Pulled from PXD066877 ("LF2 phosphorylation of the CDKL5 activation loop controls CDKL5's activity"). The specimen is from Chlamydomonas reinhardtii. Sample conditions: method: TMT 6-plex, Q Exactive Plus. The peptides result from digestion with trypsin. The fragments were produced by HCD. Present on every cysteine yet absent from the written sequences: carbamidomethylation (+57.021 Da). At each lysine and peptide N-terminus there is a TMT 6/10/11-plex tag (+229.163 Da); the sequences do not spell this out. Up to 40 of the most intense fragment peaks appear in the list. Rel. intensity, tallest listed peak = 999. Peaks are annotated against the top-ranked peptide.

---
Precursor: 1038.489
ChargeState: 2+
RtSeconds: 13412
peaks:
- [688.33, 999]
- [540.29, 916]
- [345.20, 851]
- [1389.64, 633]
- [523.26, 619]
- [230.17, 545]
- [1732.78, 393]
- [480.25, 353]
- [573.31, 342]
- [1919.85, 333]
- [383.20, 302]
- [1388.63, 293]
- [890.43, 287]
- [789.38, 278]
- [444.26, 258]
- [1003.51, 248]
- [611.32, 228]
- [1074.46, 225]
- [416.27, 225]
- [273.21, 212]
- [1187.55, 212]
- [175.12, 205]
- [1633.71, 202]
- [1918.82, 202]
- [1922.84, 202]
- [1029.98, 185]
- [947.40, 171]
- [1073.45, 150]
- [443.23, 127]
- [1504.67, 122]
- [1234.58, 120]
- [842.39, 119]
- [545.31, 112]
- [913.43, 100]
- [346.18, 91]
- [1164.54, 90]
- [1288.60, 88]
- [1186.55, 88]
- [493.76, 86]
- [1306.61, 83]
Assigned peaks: 175.12 y1+ +R; 346.18 y4+ +GGG; 443.23 y5+ +P; 540.29 y6+ +P; 611.32 y7+ +A; 842.39 y9+ +AC; 913.43 y10+ +A; 1073.45 y11+ +C; 1186.55 y12+ +L; 1388.63 y14+ +TT; 345.20 b1+ +D; 444.26 b2+ +V; 573.31 b3+ +E; 688.33 b4+ +D; 789.38 b5+ +T; 890.43 b6+ +T; 1003.51 b7+ +L; 1234.58 b9+ +CA; 523.26 y6-NH3+; 416.27 a2+; 545.31 a3+; 1029.98 p-NH3++; 230.17 intact tag
Best hit: DVEDTTLCAACAPPGGGR
Match confidence: very strong, 99%
Next best: none close
Modified residues: only the fixed ones | Monoisotopic mass: 2074.9615 Da | Intensity explained: 65% | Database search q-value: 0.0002 | From protein: AAA+ ATPase domain-containing protein (CHLRE_14g627576v5, A0A2K3CYE9) | Residues: 2250-2267 | Protein's organism: Chlamydomonas reinhardtii